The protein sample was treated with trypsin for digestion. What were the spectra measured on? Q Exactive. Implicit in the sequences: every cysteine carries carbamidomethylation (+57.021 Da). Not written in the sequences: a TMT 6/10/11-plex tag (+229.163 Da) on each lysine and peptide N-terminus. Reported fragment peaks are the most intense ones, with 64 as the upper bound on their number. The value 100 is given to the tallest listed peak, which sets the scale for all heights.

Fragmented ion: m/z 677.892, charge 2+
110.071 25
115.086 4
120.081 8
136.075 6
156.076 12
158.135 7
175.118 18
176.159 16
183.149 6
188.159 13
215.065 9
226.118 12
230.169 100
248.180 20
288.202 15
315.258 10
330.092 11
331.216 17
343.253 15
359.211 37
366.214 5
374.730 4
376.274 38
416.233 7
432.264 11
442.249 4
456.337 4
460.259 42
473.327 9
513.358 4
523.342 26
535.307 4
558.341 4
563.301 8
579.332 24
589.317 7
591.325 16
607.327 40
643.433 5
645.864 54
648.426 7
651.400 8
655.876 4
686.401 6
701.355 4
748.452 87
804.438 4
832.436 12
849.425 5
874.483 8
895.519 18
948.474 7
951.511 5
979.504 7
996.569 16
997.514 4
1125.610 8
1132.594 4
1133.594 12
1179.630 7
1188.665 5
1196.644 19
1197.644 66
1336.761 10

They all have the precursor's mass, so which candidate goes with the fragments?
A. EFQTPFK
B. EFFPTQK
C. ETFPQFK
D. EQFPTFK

ETFPQFK, choice C. b and y ions matched: 6 for A, 4 for B, 12 for C and 6 for D.

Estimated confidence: 99%
Marked peaks: Imm-F (120.081) | internal PQ (226.118) | intact tag (230.169) | a1 (331.216) | b1 (359.211) | y4-17^2 (366.214) | y4^2 (374.730) | y1 (376.274) | a2 (432.264) | b2-18 (442.249) | b2 (460.259) | y2 (523.342) | a3 (579.332) | b3-18 (589.317) | b3 (607.327) | y3 (651.400) | y4 (748.452) | a5 (804.438) | b5 (832.436) | y5 (895.519) | a6 (951.511) | b6 (979.504) | y6 (996.569)